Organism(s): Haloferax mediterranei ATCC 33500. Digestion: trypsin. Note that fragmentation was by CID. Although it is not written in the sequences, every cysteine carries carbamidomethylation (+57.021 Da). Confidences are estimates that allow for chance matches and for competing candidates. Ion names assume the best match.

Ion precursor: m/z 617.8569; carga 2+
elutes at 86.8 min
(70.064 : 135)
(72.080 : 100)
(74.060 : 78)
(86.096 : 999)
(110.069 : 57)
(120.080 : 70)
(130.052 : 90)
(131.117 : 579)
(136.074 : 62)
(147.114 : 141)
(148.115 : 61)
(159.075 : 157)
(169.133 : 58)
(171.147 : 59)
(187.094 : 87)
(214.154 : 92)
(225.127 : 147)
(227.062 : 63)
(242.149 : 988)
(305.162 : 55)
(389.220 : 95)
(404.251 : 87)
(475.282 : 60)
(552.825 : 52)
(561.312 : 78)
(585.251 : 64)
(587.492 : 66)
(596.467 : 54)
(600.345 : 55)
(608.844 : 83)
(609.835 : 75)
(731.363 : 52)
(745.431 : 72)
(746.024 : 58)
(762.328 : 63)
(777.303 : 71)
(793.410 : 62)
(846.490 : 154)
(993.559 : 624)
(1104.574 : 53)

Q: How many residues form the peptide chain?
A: Peptide length = 11 residues.

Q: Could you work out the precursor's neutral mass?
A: It is 1233.699 Da, since (m/z − 1.00728) × 2 gives that value.

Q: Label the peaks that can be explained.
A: [(147.114, "y1 +K"), (404.251, "y4 +GTV"), (745.431, "y7 +DIL"), (846.490, "y8 +T"), (993.559, "y9 +F"), (561.312, "y10++ +Q"), (242.149, "b2 +LQ"), (389.220, "b3 +F"), (1104.574, "y10-NH3"), (225.127, "b2-NH3"), (214.154, "a2"), (608.844, "p-H2O++"), (159.075, "int(GT)"), (72.080, "V immonium"), (74.060, "T immonium"), (86.096, "L/I immonium"), (120.080, "F immonium")]

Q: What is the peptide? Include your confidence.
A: LQFTDILGTVK
Match confidence: very strong, 99%

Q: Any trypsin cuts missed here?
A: There are none.

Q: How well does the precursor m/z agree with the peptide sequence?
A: The deviation from the calculated m/z of 617.8557 is +1.9 ppm.

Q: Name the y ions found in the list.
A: y1, y4, y7, y8, y9 and y10.

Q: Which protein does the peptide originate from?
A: Glutamine synthetase 3 (glnA3, I3R176), residues 33 to 43.